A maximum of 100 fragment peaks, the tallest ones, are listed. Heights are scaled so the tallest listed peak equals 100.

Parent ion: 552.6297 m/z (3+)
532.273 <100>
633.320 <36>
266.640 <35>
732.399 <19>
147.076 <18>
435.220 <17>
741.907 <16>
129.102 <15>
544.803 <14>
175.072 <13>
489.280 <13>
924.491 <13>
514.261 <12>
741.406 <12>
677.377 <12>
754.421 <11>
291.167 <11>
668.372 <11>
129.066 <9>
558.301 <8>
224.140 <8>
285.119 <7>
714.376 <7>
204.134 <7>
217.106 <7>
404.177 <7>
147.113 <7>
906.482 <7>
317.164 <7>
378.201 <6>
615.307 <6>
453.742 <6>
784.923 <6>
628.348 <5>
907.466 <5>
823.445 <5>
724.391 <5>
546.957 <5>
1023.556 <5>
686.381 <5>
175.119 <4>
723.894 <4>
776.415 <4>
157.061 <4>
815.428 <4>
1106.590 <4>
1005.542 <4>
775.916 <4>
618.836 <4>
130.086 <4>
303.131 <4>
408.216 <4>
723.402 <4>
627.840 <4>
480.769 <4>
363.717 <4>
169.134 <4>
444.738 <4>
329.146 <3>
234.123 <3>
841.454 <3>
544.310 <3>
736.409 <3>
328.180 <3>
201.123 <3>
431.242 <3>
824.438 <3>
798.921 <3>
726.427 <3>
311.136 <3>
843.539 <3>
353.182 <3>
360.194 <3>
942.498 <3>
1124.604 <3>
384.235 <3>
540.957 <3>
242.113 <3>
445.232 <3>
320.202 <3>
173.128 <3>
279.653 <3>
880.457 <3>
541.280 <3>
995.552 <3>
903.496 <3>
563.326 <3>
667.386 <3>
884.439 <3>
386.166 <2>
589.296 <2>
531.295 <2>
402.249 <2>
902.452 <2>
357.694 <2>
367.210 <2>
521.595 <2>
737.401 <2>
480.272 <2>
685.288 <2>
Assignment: SSQVRPVST[-18.0106]VTPGSSGK
Confidence: strong
Chemical formula: C69H118N22O25
Theoretical neutral mass: 1654.8638 Da
Precursor error: +2.1 ppm
Share of listed intensity explained: 73%
Backbone bonds with an ion: 16 of 16
Protein match: Treacle protein (Tcof1, O08784)
Protein positions: 443-459
Order taken from the database: none
Identified fragments: y6 (532.273) | y7 (633.320) | y6++ (266.640) | a2 (147.076) | y5 (435.220) | y15++ isotope (741.907) | y1-H2O (129.102) | b2 (175.072) | b9 (924.491) | y6-H2O (514.261) | y15++ (741.406) | y14++ (677.377) | b7 (754.421) | y3 (291.167) | y14-H2O++ (668.372) | b5 (558.301) | b3-H2O (285.119) | y8-H2O (714.376) | y2 (204.134) | y1 (147.113) | b9-H2O (906.482) | y7++ (317.164) | y4 (378.201) | y7-H2O (615.307) | b9-H2O++ (453.742) | y16++ (784.923) | b9-NH3 (907.466) | b8-H2O (823.445) | prec-NH3+++ (546.957) | b10 (1023.556) | y16-NH3++ (776.415) | b2-H2O (157.061) | y9 (815.428) | b11-H2O (1106.590) | b10-H2O (1005.542) | y16-H2O++ (775.916) | y13-H2O++ (618.836) | y1-NH3 (130.086) | b3 (303.131) | y9++ (408.216) | y13++ (627.840) | int. PGSS (329.146) | b8 (841.454) | b7-H2O (736.409) | b6++ (328.180) | int. VT (201.123) | a7 (726.427) | b11 (1124.604) | int. QVR (384.235) | int. PGS (242.113) | int. VT-CO (173.128) | b5++ (279.653) | y10-H2O (884.439) | int. PGSSG (386.166) | y10 (902.452) | y8-H2O++ (357.694) | b7-NH3 (737.401)

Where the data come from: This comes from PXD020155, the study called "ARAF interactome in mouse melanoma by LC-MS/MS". Species of origin: Mus musculus. Experimental condition: strain: NRAS-mutated mouse melanoma cells; material: cultured melanoma cells; medium: HAM F-12 with 10% fetal bovine serum; extract: anti-ARAF immunoprecipitation, on-bead tryptic digest. The proteins had been digested by trypsin. These are HCD spectra acquired on Q Exactive HF-X.